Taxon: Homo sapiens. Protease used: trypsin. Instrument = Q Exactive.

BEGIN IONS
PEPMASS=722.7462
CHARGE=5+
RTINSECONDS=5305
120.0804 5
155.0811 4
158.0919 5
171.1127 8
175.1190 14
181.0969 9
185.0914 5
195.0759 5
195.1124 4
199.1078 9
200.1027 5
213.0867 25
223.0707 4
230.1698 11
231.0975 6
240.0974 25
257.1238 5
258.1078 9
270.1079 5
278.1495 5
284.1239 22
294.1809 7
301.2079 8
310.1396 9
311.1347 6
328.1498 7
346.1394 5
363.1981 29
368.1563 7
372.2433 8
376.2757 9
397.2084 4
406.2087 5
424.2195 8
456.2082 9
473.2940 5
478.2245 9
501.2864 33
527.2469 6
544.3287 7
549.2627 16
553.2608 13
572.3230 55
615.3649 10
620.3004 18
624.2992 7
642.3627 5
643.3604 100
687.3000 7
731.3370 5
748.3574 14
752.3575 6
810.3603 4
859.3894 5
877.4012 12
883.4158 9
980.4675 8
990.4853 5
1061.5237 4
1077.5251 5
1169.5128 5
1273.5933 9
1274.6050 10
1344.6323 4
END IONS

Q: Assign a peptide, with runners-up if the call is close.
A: [+229.1629]-AAEAAPPTQEAQGETEPTEQAPDALEQAADTSR, very high

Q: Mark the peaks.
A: [(158.0919, "y1-NH3"), (171.1127, "PT-CO internal"), (175.1190, "y1"), (181.0969, "PT-H2O internal"), (185.0914, "PD-CO internal"), (195.1124, "PP internal"), (199.1078, "PT internal"), (200.1027, "AQ internal"), (213.0867, "PD internal"), (230.1698, "cleaved tag"), (231.0975, "ET internal"), (240.0974, "QE-H2O internal"), (257.1238, "AQG internal"), (258.1078, "QE internal"), (284.1239, "APD internal"), (301.2079, "b1"), (310.1396, "TEP-H2O internal"), (328.1498, "TEP internal"), (363.1981, "y3"), (372.2433, "b2"), (397.2084, "PDAL internal"), (424.2195, "PPTQ internal"), (456.2082, "PTQE internal"), (473.2940, "a3"), (478.2245, "y4"), (501.2864, "b3"), (527.2469, "PTQEA internal"), (544.3287, "a4"), (549.2627, "y5"), (553.2608, "PPTQE internal"), (572.3230, "b4"), (615.3649, "a5"), (620.3004, "y6"), (624.2992, "PPTQEA internal"), (643.3604, "b5"), (731.3370, "y7-NH3"), (748.3574, "y7"), (859.3894, "y8-H2O"), (877.4012, "y8"), (990.4853, "y9"), (1061.5237, "y10"), (1273.5933, "y12"), (1274.6050, "y12 13C"), (1344.6323, "y13")]

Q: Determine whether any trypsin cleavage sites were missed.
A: Zero.

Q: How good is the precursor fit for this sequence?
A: The expected m/z is 722.7456, making the error +0.8 ppm.